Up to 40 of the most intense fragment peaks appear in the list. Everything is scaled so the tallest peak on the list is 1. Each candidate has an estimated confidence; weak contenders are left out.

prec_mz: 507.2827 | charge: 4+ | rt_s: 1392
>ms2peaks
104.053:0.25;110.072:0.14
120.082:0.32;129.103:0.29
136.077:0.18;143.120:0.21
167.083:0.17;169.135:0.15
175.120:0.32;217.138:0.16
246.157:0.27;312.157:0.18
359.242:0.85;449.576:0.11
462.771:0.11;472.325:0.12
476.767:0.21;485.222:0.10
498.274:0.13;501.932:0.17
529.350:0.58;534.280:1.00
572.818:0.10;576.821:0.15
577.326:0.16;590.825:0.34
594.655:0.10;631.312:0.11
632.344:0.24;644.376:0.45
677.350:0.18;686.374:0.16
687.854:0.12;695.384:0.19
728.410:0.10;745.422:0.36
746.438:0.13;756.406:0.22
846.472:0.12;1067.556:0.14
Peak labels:
y1+: 175.120
y2+: 246.157
y3+: 359.242
y4+: 472.325
y5+: 529.350
y6+: 644.376
y7+: 745.422
y8+: 846.472
b7+: 756.406
b9++: 476.767
b10+: 1067.556
b10++: 534.280
b11++: 590.825
b12-H2O++: 632.344
a2+: 143.120
a7+: 728.410
internal PVD: 312.157
Match: GLDRKGEPVDITTDGLLAR (prob. 99%)
Mods: none
Error: +8.0 ppm
Intensity explained: 61%
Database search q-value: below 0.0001
Protein: Peptide deformylase (def, A0A8S0WHK3)
Residues: 109-127
Observed mass: 2025.102 Da
Order not fixed by the main ion series: G1-E7, P8-V9

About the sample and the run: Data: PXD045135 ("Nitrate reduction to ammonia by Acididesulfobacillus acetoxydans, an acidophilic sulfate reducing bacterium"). This one is from Acididesulfobacillus acetoxydans. Cleavage enzyme: trypsin. Instrument: Orbitrap Exploris 480 (fragmentation by HCD).